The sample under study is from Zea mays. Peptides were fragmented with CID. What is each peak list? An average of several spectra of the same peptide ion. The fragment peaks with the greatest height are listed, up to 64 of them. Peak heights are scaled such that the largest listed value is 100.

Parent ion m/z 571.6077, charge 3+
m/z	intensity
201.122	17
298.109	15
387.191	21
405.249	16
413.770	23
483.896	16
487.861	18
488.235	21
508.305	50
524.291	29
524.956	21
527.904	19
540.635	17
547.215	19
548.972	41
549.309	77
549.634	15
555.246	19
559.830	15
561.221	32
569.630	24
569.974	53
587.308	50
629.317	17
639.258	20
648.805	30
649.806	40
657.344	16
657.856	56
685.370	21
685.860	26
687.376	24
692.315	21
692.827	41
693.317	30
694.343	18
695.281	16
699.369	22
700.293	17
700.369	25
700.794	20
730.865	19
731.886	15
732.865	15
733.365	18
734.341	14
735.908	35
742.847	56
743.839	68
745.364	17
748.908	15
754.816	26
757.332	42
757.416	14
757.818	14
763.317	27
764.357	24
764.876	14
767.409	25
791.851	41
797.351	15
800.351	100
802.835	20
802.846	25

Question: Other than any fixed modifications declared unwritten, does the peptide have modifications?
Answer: No, nothing to report.

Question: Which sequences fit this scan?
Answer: LDTSTEQHDVVTPDR
How sure: 99%

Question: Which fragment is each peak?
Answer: 201.122 -> a2; 387.191 -> y3; 488.235 -> y4; 555.246 -> b10-NH3^2+; 587.308 -> y5; 648.805 -> y11^2+; 692.315 -> y12^2+; 734.341 -> y13-NH3^2+; 742.847 -> y13^2+; 757.332 -> b7-H2O; 791.851 -> y14-NH3^2+; 800.351 -> y14^2+

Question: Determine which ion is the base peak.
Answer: The m/z 800.351 peak is y14^2+, meaning the last 14 residues (DTSTEQHDVVTPDR), charge 2+.

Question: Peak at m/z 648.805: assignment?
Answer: m/z 648.805 represents y11^2+, namely the last 11 residues (TEQHDVVTPDR), charge 2+.

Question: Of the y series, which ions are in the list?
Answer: y3, y4, y5, y11, y12, y13 and y14.